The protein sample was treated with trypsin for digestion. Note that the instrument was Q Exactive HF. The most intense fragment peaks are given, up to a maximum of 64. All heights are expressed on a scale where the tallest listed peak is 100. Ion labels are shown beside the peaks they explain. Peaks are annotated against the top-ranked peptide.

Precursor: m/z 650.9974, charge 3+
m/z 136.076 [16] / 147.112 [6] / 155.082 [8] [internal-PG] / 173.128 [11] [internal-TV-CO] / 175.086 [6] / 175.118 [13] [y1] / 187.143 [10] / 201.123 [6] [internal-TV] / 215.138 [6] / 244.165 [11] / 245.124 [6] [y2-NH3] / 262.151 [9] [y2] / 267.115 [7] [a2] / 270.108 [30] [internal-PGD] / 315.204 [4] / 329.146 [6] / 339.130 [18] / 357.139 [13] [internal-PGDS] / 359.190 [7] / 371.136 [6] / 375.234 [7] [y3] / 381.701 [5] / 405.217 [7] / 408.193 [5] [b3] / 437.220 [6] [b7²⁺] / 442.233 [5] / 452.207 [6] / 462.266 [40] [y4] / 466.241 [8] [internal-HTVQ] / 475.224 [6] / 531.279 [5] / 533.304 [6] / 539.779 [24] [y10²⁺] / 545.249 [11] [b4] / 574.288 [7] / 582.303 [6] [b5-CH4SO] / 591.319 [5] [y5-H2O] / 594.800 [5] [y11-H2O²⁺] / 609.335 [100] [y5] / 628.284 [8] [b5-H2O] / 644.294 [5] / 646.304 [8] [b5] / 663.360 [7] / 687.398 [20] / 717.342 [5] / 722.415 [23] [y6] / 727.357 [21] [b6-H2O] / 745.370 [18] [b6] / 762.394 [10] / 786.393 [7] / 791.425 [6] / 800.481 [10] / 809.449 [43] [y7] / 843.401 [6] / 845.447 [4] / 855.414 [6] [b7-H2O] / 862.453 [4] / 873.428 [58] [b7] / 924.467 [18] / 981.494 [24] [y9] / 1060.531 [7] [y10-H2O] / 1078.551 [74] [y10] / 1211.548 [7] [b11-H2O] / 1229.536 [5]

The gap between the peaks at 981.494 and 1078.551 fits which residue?
The gap comes to 97.057. The residue that fits is proline (P), residue mass 97.053.

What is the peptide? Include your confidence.
M[Oxidation]FIHTVQPGDSLFSISR, confident, 99%

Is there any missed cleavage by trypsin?
No site was missed.

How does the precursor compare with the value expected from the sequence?
The theoretical m/z is 650.9963, which gives an error of +1.8 ppm.

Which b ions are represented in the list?
b3, b4, b5, b6 and b7.